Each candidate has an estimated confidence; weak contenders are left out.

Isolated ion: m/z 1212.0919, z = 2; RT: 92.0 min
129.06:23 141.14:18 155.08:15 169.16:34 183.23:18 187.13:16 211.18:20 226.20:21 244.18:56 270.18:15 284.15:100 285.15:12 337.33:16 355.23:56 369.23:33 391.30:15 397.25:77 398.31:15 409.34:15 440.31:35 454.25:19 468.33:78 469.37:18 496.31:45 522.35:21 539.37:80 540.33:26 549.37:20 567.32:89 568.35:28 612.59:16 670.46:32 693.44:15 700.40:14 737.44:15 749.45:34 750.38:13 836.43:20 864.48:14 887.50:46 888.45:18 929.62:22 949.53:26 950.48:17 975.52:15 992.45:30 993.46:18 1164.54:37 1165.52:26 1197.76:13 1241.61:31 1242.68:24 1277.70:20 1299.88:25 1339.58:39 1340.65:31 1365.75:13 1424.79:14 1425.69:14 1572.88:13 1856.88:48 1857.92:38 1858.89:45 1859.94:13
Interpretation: APGELVPTSFFIGDQN(+0.98)GEATFPK
Certainty: leaning, 70%
Alternatives: something unlisted - doubtful, 30%
Precursor neutral mass: 2422.169 Da
Peak labels:
* 244.18 = y2
* 391.30 = y3
* 749.45 = y7
* 864.48 = y8
* 992.45 = y9
* 1164.54 = y11
* 1277.70 = y12
* 1424.79 = y13
* 1856.88 = y17
* 169.16 = b2
* 355.23 = b4
* 468.33 = b5
* 567.32 = b6
* 129.06 = y1-H2O
* 975.52 = y9-NH3
* 549.37 = b6-H2O
* 1241.61 = b12-H2O
* 141.14 = a2
* 440.31 = a5
* 539.37 = a6
* 737.44 = a8
* 226.20 = b3 or y2-H2O
* 469.37 = b5 isotope
* 568.35 = b6 isotope
* 750.38 = y7 isotope
* 993.46 = y9 isotope
* 1165.52 = y11 isotope
* 1242.68 = b12-H2O isotope
* 1425.69 = y13 isotope
* 1857.92 = y17 isotope

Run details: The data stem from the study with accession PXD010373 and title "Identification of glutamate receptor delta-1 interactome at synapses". Source species: Mus musculus. Conditions of this sample: strain: Swiss; material: brain synaptic membrane fraction; time: postnatal day 15; extract: immunoprecipitation, on-bead tryptic digest. Protease used: trypsin. Mass spectrometer Orbitrap Fusion Lumos, fragmentation HCD. Fragment tolerance: 0.5 m/z.